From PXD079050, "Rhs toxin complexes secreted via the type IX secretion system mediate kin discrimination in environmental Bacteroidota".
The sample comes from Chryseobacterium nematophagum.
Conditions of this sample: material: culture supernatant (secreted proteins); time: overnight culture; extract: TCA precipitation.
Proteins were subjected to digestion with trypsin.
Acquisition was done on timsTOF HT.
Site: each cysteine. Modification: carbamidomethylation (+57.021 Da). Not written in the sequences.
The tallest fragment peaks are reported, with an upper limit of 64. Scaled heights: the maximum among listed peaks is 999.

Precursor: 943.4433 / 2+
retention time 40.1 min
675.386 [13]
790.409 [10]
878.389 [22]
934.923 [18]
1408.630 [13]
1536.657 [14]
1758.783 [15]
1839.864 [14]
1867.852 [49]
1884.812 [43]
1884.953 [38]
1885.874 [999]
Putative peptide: KNEGFEGNGYDWASLAK (60%); alternatively anything else (40%)
Observed mass: 1884.872 Da
Annotated peaks: 675.386: y6, 790.409: y7, 934.923: precursor-NH3++, 1885.874: precursor